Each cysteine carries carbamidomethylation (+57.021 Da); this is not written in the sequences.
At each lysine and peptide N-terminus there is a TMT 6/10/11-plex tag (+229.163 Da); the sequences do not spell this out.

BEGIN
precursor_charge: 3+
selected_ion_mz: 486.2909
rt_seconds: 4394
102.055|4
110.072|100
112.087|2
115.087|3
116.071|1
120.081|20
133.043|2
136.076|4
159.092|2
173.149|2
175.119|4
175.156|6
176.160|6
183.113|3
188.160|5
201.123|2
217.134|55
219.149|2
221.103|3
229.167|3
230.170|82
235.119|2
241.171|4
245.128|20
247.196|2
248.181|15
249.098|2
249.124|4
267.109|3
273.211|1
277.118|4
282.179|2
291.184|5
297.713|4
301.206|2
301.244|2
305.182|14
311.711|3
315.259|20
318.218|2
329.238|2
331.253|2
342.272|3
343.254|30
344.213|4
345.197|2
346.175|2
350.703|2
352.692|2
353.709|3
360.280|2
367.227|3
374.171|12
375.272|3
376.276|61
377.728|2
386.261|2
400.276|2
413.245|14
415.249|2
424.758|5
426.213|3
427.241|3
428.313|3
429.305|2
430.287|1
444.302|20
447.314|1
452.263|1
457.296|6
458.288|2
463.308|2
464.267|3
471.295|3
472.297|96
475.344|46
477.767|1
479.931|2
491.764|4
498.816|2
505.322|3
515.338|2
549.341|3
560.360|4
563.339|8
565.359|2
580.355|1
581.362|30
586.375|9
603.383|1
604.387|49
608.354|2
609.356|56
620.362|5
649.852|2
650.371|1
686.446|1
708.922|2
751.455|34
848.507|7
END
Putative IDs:
  IEHPFEVK, probability 99%
Matched intensity: 79% | Backbone bonds with an ion: 7 of 7 | Taxon: Canis lupus | Measured neutral mass: 1455.851 Da | Order not fixed by the main ion series: none
Ion assignments: [(102.055, "imm. E"), (110.072, "imm. H"), (120.081, "imm. F"), (217.134, "int(PF-CO)"), (230.170, "whole tag"), (235.119, "int(HP)"), (245.128, "int(PF)"), (249.098, "int(EH-H2O)"), (249.124, "int(FE-CO)"), (267.109, "int(EH)"), (277.118, "int(FE)"), (305.182, "b3²⁺"), (315.259, "a1"), (343.254, "b1"), (353.709, "b4²⁺"), (367.227, "y4-H2O²⁺"), (374.171, "int(PFE)"), (376.276, "y1"), (424.758, "y5²⁺"), (427.241, "b5²⁺"), (444.302, "a2"), (472.297, "b2"), (475.344, "y2"), (491.764, "b6²⁺"), (581.362, "a3"), (586.375, "y3-H2O"), (604.387, "y3"), (609.356, "b3"), (751.455, "y4"), (848.507, "y5")]

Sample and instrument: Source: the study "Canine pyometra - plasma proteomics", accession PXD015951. Sample species: Canis lupus familiaris. Experimental condition: material: blood plasma. The protease used was trypsin. The data come from Q Exactive Plus.